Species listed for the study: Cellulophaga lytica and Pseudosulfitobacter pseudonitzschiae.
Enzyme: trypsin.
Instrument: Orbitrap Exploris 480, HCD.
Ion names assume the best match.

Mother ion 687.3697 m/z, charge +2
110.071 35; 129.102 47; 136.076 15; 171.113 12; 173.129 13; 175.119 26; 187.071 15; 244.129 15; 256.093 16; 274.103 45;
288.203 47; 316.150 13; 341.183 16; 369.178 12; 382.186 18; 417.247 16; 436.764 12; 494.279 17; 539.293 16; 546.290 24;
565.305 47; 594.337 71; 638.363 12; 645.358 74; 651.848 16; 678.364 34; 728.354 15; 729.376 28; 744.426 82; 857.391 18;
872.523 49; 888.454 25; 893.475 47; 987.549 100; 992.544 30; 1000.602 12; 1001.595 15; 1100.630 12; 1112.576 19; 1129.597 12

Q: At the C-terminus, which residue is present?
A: That is arginine (R).

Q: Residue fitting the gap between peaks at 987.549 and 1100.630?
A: The gap equals 113.081 and corresponds to leucine or isoleucine (L/I), which has a residue mass of 113.084.

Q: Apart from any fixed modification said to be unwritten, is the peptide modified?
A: No, none.

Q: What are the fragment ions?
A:
  175.119 y1 +R
  288.203 y2 +I
  417.247 y3 +E
  546.290 y4 +E
  645.358 y5 +V
  744.426 y6 +V
  872.523 y7 +K
  436.764 y7^2
  987.549 y8 +D
  494.279 y8^2
  1100.630 y9 +I
  594.337 y10^2 +S
  651.848 y11^2 +D
  187.071 b2 +AD
  274.103 b3 +S
  729.376 b7
  256.093 b3-H2O
  369.178 b4-H2O
  678.364 prec-H2O^2
  244.129 internal DK
  316.150 internal DSI

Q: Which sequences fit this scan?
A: ADSIDKVVEEIR
Chance of being right: 99%

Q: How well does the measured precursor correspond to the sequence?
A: Computed m/z 687.3672, giving +3.7 ppm error.

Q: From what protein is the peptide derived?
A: Sulfate adenylyltransferase subunit 2 (Celly_1970, F0RD91, Cellulophaga lytica), residues 275 to 286.

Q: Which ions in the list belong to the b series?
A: b2, b3 and b7.

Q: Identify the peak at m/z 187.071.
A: m/z 187.071 is assigned as b2, that is, the first 2 residues (AD), charge 1+.